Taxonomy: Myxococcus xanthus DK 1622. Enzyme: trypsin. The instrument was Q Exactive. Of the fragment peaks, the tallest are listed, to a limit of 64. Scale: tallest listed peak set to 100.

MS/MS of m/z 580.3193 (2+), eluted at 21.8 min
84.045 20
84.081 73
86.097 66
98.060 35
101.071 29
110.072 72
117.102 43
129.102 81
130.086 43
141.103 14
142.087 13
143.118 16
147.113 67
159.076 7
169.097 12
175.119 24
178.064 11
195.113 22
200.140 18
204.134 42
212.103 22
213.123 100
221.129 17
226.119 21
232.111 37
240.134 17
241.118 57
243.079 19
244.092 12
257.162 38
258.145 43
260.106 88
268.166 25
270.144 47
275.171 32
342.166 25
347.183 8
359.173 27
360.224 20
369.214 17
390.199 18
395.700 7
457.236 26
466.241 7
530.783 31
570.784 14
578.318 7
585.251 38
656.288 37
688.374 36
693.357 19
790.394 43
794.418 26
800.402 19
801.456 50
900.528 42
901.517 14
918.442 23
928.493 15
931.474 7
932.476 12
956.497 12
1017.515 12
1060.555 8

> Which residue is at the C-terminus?
Lysine (K).

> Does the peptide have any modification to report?
Yes, it carries carbamidomethylation on C2 and deamidation on N7.

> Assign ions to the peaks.
147.113 y1 +K; 204.134 y2 +G; 360.224 y4 +GV; 688.374 y7 +GRN(+0.98); 801.456 y8 +I; 900.528 y9 +V; 1060.555 y10 +C(+57.02); 530.783 y10 2+; 260.106 b2 +VC(+57.02); 359.173 b3 +V; 800.402 b7; 956.497 b9 +GV; 129.102 y1-H2O; 130.086 y1-NH3; 232.111 a2; 84.081 Imm-K-NH3; 86.097 Imm-L/I

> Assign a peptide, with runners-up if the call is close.
VC(+57.02)VIGRN(+0.98)GVGK
Estimated probability: 99%
Next best: none